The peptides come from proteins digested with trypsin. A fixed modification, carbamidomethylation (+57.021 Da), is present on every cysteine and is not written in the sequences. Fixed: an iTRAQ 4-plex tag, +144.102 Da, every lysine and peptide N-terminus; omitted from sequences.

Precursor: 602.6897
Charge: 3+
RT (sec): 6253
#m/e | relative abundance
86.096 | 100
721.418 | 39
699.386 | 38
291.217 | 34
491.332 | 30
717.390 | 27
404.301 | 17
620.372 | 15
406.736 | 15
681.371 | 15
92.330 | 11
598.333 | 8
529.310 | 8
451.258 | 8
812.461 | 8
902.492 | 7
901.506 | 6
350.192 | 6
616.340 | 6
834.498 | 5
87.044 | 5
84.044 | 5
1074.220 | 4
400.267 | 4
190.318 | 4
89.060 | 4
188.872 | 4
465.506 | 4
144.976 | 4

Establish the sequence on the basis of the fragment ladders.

Converting the precursor at m/z 602.6897 (3+) to neutral mass gives 1805.047 Da.

y ions read from the C-terminal end; the starting point is water plus a proton (19.018):
y1 291.217: +272.199 = K(+144.10)
y2 404.301: +113.084 = L/I
y3 491.332: +87.031 = S
y4 620.372: +129.040 = E
y5 721.418: +101.046 = T
y6 834.498: +113.080 = L/I
Step from the last y ion to MH+: 971.56 = residues not identified by this step

Starting from a proton (1.007), the b series reads from the N-terminus:
b 400.267: +399.260 = a mass that would fit R + V, after taking off the terminal +144.10
b 529.310: +129.043 = E
b 616.340: +87.030 = S
b 717.390: +101.050 = T
b 901.506: +184.116 = a mass that would fit A + L/I

Across the two ladders, b 901.506 to the complement of y 834.498: 71.06 = A

These steps get as far as (399.260 Da)EST(184.116 Da)ALTESLK, leaving the gaps open. Any L could be I.

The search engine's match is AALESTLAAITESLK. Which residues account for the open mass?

399.260 Da is [+144.1021]-AAL, whose residues add up to 399.260.
184.116 Da is LA, whose residues add up to 184.121.
Whole peptide: calculated 1805.039 Da, measured 1805.047.

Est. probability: 99%
Peak assignments:
imm. L/I 86.096
y5 721.418
b6-H2O 699.386
y1 291.217
y3 491.332
b6 717.390
y2 404.301
y4 620.372
b5-H2O 598.333
b4 529.310
b7-H2O 812.461
b8 901.506
b5 616.340
y6 834.498
imm. E-H2O 84.044
b3 400.267